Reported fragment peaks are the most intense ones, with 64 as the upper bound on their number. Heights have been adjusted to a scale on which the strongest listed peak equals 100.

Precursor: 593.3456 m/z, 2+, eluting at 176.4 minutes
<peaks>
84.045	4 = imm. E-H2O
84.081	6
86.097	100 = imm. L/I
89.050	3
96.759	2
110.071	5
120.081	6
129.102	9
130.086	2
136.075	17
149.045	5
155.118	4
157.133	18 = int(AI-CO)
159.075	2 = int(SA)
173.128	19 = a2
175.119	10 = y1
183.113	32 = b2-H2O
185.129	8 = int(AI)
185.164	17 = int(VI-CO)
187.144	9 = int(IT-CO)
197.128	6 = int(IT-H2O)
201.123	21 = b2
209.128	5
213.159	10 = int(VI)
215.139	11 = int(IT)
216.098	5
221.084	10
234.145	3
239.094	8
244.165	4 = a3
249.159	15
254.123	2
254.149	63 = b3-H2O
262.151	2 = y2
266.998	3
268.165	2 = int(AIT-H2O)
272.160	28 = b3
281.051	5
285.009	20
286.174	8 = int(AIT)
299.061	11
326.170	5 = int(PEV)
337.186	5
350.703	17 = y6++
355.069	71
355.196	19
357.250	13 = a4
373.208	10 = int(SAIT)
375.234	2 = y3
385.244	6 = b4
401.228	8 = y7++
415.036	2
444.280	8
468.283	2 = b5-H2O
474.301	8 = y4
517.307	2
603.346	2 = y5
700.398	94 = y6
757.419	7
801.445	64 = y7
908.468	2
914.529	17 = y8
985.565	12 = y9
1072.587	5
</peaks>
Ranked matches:
1. LSAITPEVISR	0.99
Modifications: none; Molecular formula: C52H92N14O17; Precursor mass error: +0.1 ppm; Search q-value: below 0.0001

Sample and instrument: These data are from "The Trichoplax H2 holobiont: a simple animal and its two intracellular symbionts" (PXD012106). In terms of species, the sample is from Trichoplax sp. H2. Conditions of this sample: material: whole animals. Protease: trypsin. MS2 spectra: HCD, acquired on Q Exactive.